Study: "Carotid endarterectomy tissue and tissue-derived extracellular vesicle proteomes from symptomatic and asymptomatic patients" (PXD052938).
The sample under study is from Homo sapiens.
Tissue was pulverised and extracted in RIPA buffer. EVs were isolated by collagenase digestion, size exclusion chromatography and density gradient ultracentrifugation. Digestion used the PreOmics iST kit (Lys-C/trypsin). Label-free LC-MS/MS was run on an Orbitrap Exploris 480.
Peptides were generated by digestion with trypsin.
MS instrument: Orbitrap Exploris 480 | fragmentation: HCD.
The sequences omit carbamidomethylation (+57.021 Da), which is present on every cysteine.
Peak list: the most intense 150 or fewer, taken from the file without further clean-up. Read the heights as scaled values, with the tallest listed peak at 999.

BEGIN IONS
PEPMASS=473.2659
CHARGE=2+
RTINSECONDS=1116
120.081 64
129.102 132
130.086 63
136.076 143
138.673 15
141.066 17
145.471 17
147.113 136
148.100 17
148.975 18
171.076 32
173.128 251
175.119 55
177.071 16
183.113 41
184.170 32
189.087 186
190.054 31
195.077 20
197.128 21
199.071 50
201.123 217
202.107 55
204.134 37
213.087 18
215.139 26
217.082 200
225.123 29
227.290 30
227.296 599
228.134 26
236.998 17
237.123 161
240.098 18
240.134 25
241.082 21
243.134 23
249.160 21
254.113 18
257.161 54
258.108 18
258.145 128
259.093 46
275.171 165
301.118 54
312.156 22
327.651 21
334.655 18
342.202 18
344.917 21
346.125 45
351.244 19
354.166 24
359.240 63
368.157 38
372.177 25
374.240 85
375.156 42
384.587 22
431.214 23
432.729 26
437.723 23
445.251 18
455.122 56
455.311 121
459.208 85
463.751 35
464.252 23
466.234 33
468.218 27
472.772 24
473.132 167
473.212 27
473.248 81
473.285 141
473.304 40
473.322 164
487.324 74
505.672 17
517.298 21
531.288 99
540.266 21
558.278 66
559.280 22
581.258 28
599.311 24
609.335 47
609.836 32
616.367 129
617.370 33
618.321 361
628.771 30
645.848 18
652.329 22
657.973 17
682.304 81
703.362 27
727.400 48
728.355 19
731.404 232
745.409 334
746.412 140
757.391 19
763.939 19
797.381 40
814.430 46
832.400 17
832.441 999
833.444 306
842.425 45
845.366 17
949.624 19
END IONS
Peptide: ISEELVQK
Confidence: 0.99
Molecular formula: C41H72N10O15
Calculated monoisotopic mass: 944.5179 Da
Precursor mass error: -0.6 ppm
Matched intensity: 43%
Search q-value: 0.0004
Protein's organism: Homo sapiens
Precursor neutral mass: 944.517 Da
Peptide ends: one end was not made by the enzyme
Order not fixed by the main ion series: none
Fragment assignments: 129.102 [y1-H2O+] | 130.086 [y1-NH3+] | 147.113 [y1+] | 173.128 [a2+] | 183.113 [b2-H2O+] | 201.123 [b2+] | 257.161 [y2-H2O+] | 258.145 [y2-NH3+] | 275.171 [y2+] | 312.156 [b3-H2O+] | 342.202 [int(ELV)] | 346.125 [int(SEE)] | 354.166 [int(EEL-H2O)] | 372.177 [int(EEL)] | 374.240 [y3+] | 431.214 [a4+] | 459.208 [b4+] | 487.324 [y4+] | 616.367 [y5+] | 617.370 [y5+ 13C] | 727.400 [y6-H2O+] | 745.409 [y6+] | 746.412 [y6+ 13C] | 814.430 [y7-H2O+] | 832.441 [y7+] | 833.444 [y7+ 13C]